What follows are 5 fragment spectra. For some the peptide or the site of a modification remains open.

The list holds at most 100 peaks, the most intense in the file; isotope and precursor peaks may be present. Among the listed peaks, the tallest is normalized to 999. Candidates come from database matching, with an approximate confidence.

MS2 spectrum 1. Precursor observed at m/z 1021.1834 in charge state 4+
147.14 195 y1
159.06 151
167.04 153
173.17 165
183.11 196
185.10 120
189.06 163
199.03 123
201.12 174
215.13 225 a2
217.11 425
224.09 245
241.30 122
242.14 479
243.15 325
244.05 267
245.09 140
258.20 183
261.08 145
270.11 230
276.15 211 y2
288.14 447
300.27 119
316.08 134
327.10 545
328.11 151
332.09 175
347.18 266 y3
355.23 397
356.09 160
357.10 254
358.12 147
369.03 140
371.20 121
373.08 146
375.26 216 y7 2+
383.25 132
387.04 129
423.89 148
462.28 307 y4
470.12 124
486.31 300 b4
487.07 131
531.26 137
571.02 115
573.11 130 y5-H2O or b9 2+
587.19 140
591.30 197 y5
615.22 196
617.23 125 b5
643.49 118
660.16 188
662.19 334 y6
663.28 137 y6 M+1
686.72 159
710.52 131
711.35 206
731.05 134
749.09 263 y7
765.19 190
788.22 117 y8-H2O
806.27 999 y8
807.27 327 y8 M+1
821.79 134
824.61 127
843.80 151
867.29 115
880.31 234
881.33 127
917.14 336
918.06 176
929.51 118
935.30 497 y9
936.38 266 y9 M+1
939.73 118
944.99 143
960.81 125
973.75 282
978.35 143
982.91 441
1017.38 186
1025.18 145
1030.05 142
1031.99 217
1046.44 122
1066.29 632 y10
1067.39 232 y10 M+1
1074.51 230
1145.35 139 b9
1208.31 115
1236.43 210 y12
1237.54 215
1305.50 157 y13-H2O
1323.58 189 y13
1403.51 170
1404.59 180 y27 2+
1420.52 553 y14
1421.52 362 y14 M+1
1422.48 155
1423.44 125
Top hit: LEDQMQEDREEGS[Phospho]FTEGLSEASLPSGLMEGSAEDAEK, 0.35; else LEDQMQEDREEGSFTEGLS[Phospho]EASLPSGLMEGSAEDAEK, 0.25; else LEDQMQEDREEGSFTEGLSEAS[Phospho]LPSGLMEGSAEDAEK, 0.20; else LEDQMQEDREEGSFT[Phospho]EGLSEASLPSGLMEGSAEDAEK, 0.15

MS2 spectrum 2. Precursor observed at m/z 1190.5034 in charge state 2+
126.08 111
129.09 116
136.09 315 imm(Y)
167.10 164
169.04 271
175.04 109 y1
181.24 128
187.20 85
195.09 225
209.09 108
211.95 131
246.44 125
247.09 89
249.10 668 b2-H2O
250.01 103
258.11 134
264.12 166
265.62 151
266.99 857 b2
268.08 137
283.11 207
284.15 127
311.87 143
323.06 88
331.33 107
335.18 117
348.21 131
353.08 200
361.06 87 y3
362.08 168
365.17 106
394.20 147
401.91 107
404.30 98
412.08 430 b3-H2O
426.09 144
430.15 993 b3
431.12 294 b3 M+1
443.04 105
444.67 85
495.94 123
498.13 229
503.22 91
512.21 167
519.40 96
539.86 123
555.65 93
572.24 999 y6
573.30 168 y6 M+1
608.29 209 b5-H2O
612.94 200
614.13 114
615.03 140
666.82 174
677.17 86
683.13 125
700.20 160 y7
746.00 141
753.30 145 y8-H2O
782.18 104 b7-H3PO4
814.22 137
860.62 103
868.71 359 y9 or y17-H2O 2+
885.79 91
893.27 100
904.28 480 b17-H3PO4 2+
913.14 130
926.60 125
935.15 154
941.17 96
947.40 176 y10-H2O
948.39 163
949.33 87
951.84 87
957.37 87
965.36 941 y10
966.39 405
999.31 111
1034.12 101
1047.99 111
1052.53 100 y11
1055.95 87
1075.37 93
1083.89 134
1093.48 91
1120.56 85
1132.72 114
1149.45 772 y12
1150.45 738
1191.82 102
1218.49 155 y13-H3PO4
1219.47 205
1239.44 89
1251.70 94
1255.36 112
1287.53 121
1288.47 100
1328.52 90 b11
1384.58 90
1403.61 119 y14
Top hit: EHYPVS[Phospho]SPSS[Phospho]PSPPAQPGGVSR, 0.40; else EHYPVSS[Phospho]PSS[Phospho]PSPPAQPGGVSR, 0.25; else EHYPVSSPS[Phospho]S[Phospho]PSPPAQPGGVSR, 0.10; else EHYPVS[Phospho]S[Phospho]PSSPSPPAQPGGVSR, 0.10

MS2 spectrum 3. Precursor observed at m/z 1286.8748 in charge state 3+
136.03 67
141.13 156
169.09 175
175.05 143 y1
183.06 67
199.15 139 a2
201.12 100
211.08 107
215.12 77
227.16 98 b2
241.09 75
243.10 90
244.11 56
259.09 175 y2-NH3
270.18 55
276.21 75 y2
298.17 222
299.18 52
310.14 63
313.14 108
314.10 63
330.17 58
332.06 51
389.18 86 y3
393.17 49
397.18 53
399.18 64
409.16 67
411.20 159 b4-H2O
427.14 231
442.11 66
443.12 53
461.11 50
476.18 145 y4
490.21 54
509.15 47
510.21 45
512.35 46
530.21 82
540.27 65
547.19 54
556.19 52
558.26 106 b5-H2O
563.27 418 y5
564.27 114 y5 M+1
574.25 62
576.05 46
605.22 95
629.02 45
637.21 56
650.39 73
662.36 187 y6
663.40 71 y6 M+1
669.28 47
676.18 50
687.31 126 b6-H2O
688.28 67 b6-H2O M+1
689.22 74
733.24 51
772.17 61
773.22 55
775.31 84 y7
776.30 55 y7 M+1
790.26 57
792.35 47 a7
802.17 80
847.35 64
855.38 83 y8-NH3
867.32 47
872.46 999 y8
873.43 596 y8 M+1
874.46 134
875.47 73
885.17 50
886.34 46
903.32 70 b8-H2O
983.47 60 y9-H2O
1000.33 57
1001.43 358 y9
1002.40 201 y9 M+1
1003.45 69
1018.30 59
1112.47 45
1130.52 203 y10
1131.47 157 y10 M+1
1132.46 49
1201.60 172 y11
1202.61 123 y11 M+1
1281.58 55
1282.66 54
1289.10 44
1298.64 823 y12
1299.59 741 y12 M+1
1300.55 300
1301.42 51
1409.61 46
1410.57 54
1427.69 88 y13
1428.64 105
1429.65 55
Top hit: LISDFEDTDGEGGAY[Phospho]T[Phospho]DNELEEPAEEPLVSSITR, 0.30; else LIS[Phospho]DFEDTDGEGGAYT[Phospho]DNELEEPAEEPLVSSITR, 0.20; else LISDFEDT[Phospho]DGEGGAYT[Phospho]DNELEEPAEEPLVSSITR, 0.20; else LIS[Phospho]DFEDT[Phospho]DGEGGAYTDNELEEPAEEPLVSSITR, 0.05

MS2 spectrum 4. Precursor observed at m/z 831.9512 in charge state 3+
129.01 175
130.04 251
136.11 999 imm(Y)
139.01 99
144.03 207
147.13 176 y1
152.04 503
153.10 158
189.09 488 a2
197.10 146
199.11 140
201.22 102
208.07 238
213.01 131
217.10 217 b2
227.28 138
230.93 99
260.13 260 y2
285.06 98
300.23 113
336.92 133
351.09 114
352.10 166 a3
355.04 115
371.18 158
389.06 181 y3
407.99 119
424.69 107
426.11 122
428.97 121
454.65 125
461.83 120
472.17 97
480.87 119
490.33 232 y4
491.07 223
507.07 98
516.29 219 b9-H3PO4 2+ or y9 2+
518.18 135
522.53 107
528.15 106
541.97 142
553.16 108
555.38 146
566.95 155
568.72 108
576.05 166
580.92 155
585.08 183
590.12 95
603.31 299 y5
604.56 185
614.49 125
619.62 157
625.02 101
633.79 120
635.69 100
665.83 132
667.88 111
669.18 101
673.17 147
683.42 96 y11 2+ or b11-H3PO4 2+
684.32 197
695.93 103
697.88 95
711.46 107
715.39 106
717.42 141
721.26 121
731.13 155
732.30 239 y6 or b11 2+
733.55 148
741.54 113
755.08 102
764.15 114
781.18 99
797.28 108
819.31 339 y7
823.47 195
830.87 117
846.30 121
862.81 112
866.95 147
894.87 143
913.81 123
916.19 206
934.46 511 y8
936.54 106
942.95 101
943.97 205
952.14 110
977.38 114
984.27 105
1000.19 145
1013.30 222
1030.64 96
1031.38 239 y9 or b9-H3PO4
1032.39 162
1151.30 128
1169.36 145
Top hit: DTYS[Phospho]DRSGS[Phospho]S[Phospho]S[Phospho]PDSEITELK, 0.25; else DTYSDRS[Phospho]GS[Phospho]S[Phospho]S[Phospho]PDSEITELK, 0.20; else DTYS[Phospho]DRS[Phospho]GSS[Phospho]S[Phospho]PDSEITELK, 0.15; else DTYS[Phospho]DRS[Phospho]GS[Phospho]SS[Phospho]PDSEITELK, 0.15

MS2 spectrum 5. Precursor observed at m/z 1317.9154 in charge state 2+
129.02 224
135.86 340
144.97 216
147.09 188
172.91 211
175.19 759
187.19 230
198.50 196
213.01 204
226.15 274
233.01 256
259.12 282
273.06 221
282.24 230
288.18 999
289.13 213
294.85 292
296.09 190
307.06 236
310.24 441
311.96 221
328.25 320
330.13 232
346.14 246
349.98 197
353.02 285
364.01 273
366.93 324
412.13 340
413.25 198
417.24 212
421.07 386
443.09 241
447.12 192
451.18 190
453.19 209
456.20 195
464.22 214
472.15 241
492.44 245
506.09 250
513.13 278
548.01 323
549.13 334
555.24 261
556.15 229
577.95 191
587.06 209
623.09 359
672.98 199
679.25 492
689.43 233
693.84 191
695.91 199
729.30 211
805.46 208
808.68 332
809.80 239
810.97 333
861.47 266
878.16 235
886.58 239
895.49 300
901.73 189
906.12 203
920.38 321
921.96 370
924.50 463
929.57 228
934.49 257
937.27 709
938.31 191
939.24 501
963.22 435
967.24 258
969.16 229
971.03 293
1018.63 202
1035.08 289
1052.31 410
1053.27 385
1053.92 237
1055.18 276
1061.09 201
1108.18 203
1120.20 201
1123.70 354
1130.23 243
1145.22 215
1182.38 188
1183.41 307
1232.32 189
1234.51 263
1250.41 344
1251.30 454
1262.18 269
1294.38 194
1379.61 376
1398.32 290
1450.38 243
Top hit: unknown

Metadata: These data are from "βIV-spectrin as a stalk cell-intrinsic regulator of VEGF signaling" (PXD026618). The biological material was derived from Mus musculus. MS used: Orbitrap Fusion Lumos. Expect fragment mass errors of up to 0.5 m/z.